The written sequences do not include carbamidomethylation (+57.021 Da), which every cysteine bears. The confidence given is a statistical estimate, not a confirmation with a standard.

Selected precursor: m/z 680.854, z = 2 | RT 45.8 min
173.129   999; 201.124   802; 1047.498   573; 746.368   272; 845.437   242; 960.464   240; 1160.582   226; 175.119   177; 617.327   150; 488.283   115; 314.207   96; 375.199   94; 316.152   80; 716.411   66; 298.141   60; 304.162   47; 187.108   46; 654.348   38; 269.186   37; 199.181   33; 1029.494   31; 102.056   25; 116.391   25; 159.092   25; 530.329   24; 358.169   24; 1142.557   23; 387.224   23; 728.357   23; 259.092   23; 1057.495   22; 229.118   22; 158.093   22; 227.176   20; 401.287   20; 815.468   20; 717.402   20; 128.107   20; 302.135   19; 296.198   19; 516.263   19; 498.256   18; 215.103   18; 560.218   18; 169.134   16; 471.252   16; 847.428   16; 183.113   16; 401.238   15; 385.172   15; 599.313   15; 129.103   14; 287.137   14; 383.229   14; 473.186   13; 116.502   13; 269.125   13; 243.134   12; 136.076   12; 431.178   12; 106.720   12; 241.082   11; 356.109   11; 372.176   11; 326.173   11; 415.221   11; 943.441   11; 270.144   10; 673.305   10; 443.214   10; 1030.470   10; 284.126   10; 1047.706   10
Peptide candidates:
1. SLLSDVEELAER (99%)
Bond coverage: 10 of 11 | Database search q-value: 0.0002 | Neutral mass: 1359.693 Da
Identified fragments:
- 175.119: y1 +R
- 304.162: y2 +E
- 375.199: y3 +A
- 488.283: y4 +L
- 617.327: y5 +E
- 746.368: y6 +E
- 845.437: y7 +V
- 960.464: y8 +D
- 1047.498: y9 +S
- 1160.582: y10 +L
- 201.124: b2 +SL
- 314.207: b3 +L
- 401.238: b4 +S
- 516.263: b5 +D
- 158.093: y1-NH3
- 287.137: y2-NH3
- 358.169: y3-NH3
- 471.252: y4-NH3
- 599.313: y5-H2O
- 728.357: y6-H2O
- 943.441: y8-NH3
- 1029.494: y9-H2O
- 1030.470: y9-NH3
- 183.113: b2-H2O
- 296.198: b3-H2O
- 383.229: b4-H2O
- 498.256: b5-H2O
- 173.129: a2
- 187.108: int. DV-CO
- 199.181: int. LL-CO
- 215.103: int. DV
- 227.176: int. LL
- 229.118: int. VE
- 241.082: int. EE-H2O
- 243.134: int. EL
- 259.092: int. EE
- 284.126: int. SDV-H2O
- 298.141: int. LSD-H2O
- 302.135: int. SDV
- 316.152: int. LSD
- 372.176: int. EEL
- 415.221: int. LSDV
- 431.178: int. SDVE
- 443.214: int. EELA
- 473.186: int. DVEE
- 102.056: imm(E)
Likely interfering peptide: DPKLEAPVEEDVWEILR/3 at m/z 680.02, with y3 401.287, y4 530.329, b6 654.348, y5 716.411

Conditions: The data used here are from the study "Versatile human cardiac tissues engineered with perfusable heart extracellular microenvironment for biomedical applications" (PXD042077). The sample under study is from Sus scrofa domesticus. Sample conditions: material: decellularized heart extracellular matrix hydrogel. Proteins were digested with trypsin. Mass spectrometer: Q Exactive HF. Fragmentation method: HCD.